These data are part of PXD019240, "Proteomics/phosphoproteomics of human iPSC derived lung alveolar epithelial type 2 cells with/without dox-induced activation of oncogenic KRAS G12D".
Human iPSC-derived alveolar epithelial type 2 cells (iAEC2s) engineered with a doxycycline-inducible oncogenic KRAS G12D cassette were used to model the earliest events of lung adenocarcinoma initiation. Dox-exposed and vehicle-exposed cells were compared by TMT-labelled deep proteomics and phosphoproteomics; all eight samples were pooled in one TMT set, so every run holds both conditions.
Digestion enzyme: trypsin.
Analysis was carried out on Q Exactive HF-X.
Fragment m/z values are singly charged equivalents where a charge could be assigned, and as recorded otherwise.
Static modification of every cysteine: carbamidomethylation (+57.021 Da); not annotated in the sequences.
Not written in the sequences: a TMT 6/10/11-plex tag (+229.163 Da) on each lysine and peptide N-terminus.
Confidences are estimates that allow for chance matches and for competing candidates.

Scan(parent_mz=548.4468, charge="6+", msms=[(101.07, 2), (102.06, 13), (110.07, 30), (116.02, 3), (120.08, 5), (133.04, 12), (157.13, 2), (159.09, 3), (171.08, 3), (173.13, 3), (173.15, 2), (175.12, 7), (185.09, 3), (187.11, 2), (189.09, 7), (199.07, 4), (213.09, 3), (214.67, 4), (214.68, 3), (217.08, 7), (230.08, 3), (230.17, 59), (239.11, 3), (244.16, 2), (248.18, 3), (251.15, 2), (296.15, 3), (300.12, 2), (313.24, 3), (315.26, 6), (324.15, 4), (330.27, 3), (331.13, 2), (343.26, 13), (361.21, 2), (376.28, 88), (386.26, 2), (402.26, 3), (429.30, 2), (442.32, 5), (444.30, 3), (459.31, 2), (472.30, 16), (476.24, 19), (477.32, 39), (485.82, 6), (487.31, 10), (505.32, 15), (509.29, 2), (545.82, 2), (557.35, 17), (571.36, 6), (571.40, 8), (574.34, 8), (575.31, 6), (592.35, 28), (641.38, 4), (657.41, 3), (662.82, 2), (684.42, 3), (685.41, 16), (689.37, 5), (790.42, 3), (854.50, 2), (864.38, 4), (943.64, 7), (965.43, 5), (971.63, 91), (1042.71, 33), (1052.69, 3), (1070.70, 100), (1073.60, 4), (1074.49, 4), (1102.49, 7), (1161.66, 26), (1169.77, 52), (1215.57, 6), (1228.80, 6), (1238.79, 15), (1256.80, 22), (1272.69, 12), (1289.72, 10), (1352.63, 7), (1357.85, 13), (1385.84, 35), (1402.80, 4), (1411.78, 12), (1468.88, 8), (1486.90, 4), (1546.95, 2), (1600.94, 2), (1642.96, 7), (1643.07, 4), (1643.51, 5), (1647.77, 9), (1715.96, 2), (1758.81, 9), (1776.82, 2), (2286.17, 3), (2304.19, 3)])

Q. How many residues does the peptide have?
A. Number of residues: 21.

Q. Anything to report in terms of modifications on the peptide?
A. Modifications to report: none.

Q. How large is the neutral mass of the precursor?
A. First m/z − 1.00728, then × 6: 3284.637 Da.

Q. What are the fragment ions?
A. 376.28 -> y1, 505.32 -> y2, 592.35 -> y3, 361.21 -> b1, 476.24 -> b2, 575.31 -> b3, 864.38 -> b5, 965.43 -> b6, 1102.49 -> b7, 1215.57 -> b8, 1352.63 -> b9, 1776.82 -> b12, 2304.19 -> b15, 487.31 -> y2-H2O, 244.16 -> y2-H2O++, 574.34 -> y3-H2O, 1758.81 -> b12-H2O, 2286.17 -> b15-H2O, 1074.49 -> a7, 657.41 -> internal VAKE, 102.06 -> imm E, 110.07 -> imm H, 133.04 -> imm C(cam), 159.09 -> imm W, 230.17 -> cleaved tag

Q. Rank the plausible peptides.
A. MDVCETHLHWHTVAKETCSEK
Confidence: very high